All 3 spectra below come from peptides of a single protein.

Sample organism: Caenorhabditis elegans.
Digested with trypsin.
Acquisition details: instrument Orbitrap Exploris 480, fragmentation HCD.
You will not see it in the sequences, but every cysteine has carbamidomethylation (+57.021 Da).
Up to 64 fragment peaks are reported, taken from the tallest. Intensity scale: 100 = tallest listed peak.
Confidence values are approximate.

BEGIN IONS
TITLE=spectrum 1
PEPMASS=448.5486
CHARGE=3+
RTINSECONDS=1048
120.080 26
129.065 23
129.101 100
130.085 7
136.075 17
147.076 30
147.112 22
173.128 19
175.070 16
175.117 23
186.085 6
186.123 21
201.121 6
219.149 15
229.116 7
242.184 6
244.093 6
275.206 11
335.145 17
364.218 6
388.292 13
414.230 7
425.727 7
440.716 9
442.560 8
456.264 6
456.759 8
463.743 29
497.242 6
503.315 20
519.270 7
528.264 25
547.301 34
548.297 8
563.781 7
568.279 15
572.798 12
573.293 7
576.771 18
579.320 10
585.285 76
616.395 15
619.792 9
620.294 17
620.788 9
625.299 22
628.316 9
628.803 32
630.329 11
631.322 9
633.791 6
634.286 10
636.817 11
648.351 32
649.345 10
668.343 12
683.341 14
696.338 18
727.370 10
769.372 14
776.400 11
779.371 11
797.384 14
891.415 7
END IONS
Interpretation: SSNESRPTFYR
How sure: 99%
Fragment ions: 175.117 is y1 | 683.341 is y5 | 463.743 is y7 2+ | 528.264 is y8 2+ | 585.285 is y9 2+ | 628.803 is y10 2+ | 175.070 is b2 | 568.279 is y4-H2O | 576.771 is y9-NH3 2+ | 619.792 is y10-H2O 2+ | 620.294 is y10-NH3 2+ | 147.076 is a2 | 120.080 is immonium F | 136.075 is immonium Y

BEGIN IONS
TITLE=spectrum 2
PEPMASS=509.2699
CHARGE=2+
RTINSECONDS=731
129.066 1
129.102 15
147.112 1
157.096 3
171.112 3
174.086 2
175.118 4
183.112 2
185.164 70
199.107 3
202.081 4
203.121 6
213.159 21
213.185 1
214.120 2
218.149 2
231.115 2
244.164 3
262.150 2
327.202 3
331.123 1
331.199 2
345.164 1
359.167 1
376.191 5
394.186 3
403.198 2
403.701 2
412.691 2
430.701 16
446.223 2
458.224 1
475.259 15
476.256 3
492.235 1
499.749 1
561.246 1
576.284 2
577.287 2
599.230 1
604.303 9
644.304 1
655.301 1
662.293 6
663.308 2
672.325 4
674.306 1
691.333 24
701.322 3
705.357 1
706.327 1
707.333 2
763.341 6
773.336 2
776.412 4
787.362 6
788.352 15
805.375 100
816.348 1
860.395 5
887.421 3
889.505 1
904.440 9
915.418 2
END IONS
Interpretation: LVNSEVNSR
How sure: 99%
Fragment ions: 175.118 is y1 | 262.150 is y2 | 376.191 is y3 | 475.259 is y4 | 604.303 is y5 | 691.333 is y6 | 805.375 is y7 | 904.440 is y8 | 213.159 is b2 | 327.202 is b3 | 359.167 is y3-NH3 | 674.306 is y6-NH3 | 787.362 is y7-H2O | 788.352 is y7-NH3 | 394.186 is y7-H2O 2+ | 887.421 is y8-NH3 | 185.164 is a2 | 174.086 is internal-NS-CO | 202.081 is internal-NS | 214.120 is internal-VN | 331.123 is internal-NSE

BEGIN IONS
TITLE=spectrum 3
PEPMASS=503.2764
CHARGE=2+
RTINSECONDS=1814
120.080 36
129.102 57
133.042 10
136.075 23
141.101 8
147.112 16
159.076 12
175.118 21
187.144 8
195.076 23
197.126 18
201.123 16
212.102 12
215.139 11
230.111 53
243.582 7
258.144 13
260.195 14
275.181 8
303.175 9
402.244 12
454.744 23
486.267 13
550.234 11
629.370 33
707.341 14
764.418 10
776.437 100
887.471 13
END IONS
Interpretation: TQFNLVQR
How sure: 98%
Fragment ions: 175.118 is y1 | 303.175 is y2 | 402.244 is y3 | 629.370 is y5 | 776.437 is y6 | 230.111 is b2 | 887.471 is y7-NH3 | 212.102 is b2-H2O | 120.080 is immonium F

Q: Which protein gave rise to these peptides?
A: Uncharacterized protein ZK632.12 (ZK632.12, P34657).

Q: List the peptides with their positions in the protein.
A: LVNSEVNSR (5-13), TQFNLVQR (164-171), SSNESRPTFYR (248-258).

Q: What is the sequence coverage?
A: 28 of 266 residues covered (11%).